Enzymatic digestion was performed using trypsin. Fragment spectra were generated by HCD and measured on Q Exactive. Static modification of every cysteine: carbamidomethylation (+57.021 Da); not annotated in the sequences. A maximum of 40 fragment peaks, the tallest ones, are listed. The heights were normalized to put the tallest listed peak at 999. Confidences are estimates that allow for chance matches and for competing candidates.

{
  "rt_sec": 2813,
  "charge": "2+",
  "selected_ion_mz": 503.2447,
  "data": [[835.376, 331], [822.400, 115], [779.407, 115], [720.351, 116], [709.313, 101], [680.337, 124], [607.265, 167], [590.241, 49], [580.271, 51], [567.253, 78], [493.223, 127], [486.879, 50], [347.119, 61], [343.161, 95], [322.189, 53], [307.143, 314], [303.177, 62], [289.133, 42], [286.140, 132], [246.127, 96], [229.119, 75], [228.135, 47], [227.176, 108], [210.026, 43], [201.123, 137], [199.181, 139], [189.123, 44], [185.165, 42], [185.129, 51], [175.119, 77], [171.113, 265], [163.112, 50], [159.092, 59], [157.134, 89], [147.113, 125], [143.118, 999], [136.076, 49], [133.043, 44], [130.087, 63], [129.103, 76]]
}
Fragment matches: y1-H2O 129.10 | y1-NH3 130.09 | imm. C(cam) 133.04 | a2 143.12 | y1 147.11 | imm. W 159.09 | b2 171.11 | internal LD-CO 201.12 | internal LN 228.14 | internal LD 229.12 | b3 286.14 | y2-H2O 289.13 | y2 307.14 | internal DLN 343.16 | internal WC 347.12 | y3 493.22 | y4-NH3 590.24 | y4 607.27 | y5 720.35 | y6 835.38
Assignment: GLDLNWCK (0.99)
Chemical formula: C44H68N12O13S
Calculated monoisotopic mass: 1004.4750 Da
Precursor mass error: -0.1 ppm
Backbone bonds with an ion: 6 of 7
Order taken from the database: G1-L2